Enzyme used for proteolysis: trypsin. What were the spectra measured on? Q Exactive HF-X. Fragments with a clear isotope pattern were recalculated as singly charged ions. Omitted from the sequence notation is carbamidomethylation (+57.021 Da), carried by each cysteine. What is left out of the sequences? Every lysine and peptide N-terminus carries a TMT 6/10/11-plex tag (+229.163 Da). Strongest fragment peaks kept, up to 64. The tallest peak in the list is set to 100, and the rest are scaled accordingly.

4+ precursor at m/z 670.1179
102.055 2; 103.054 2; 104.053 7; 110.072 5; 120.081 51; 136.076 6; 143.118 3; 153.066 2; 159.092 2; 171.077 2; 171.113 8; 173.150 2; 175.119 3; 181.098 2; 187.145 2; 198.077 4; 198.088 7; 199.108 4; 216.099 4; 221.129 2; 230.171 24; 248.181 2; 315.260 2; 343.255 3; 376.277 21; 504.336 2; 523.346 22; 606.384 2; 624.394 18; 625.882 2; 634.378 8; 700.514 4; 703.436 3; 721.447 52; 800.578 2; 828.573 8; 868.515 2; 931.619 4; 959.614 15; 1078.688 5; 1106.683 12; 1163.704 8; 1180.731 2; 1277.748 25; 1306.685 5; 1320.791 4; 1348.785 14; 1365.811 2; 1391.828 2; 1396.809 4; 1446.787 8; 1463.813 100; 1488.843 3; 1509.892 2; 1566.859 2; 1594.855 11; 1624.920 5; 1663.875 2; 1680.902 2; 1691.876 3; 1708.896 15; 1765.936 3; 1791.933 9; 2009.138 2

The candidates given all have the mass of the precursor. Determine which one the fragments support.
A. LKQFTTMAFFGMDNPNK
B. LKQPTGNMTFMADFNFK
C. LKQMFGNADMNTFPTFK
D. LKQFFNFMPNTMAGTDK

C, that is, LKQMFGNADMNTFPTFK.

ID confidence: 99%
Peak labels:
104.053: immonium M
120.081: immonium F
171.113: internal PT-CO
181.098: internal PT-H2O
198.088: internal NT-H2O
199.108: internal PT
216.099: internal NT
230.171: intact tag
315.260: a1
343.255: b1
376.277: y1
523.346: y2
606.384: y3-H2O
624.394: y3
700.514: b2
703.436: y4-H2O
721.447: y4
800.578: a3
828.573: b3
868.515: y5
931.619: a4
959.614: b4
1078.688: a5
1106.683: b5
1163.704: b6
1277.748: b7
1320.791: a8
1348.785: b8
1446.787: b9-NH3
1463.813: b9
1566.859: a10
1594.855: b10
1680.902: a11
1691.876: b11-NH3
1708.896: b11
1791.933: b12-H2O